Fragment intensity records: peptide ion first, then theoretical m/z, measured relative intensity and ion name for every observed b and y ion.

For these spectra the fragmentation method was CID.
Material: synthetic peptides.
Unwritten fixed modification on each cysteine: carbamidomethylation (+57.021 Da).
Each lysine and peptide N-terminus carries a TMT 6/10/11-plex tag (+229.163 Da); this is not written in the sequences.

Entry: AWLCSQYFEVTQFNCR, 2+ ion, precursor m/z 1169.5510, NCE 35
m=449.193 h=5 [y3]
m=487.287 h=33 [b2]
m=527.243 h=3 [y8^2+]
m=596.261 h=13 [y4]
m=600.371 h=30 [b3]
m=682.309 h=2 [y10^2+]
m=724.320 h=13 [y5]
m=760.401 h=27 [b4]
m=789.854 h=5 [y12^2+]
m=825.367 h=53 [y6]
m=847.433 h=13 [b5]
m=869.869 h=2 [y13^2+]
m=924.436 h=55 [y7]
m=926.411 h=3 [y14^2+]
m=975.492 h=45 [b6]
m=1019.451 h=3 [y15^2+]
m=1053.478 h=33 [y8]
m=1138.555 h=100 [b7]
m=1200.547 h=42 [y9]
m=1285.624 h=30 [b8]
m=1363.610 h=43 [y10]
m=1414.666 h=57 [b9]
m=1491.669 h=18 [y11]
m=1513.735 h=37 [b10]
m=1578.701 h=33 [y12]
m=1614.782 h=10 [b11]
m=1738.731 h=45 [y13]
m=1742.841 h=7 [b12]
m=1851.815 h=25 [y14]
m=1889.909 h=5 [b13]

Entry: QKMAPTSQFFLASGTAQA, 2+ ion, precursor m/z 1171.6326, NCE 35
m=447.220 h=1 [y5]
m=534.252 h=3 [y6]
m=605.289 h=4 [y7]
m=715.487 h=7 [b2]
m=718.373 h=3 [y8]
m=739.416 h=27 [b9^2+]
m=812.950 h=70 [b10^2+]
m=846.527 h=15 [b3]
m=865.441 h=2 [y9]
m=869.492 h=78 [b11^2+]
m=905.010 h=100 [b12^2+]
m=917.564 h=39 [b4]
m=948.526 h=48 [b13^2+]
m=977.037 h=6 [b14^2+]
m=993.022 h=3 [y17^2+]
m=1012.510 h=3 [y10]
m=1014.617 h=2 [b5]
m=1027.561 h=36 [b15^2+]
m=1063.079 h=22 [b16^2+]
m=1115.665 h=8 [b6]
m=1127.109 h=95 [b17^2+]
m=1140.568 h=14 [y11]
m=1202.697 h=5 [b7]
m=1330.755 h=14 [b8]
m=1425.701 h=8 [y14]
m=1477.824 h=17 [b9]
m=1496.738 h=2 [y15]
m=1624.892 h=18 [b10]
m=1737.976 h=24 [b11]
m=1809.013 h=19 [b12]
m=1896.045 h=4 [b13]
m=1953.067 h=2 [b14]

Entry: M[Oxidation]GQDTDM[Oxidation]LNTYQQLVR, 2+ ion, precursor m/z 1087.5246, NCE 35
m=677.313 h=60 [b4]
m=806.452 h=40 [y6]
m=893.387 h=100 [b6]
m=907.500 h=20 [y7]
m=1021.543 h=60 [y8]
m=1134.627 h=20 [y9]
m=1281.662 h=100 [y10]
m=1396.689 h=20 [y11]
m=1497.737 h=80 [y12]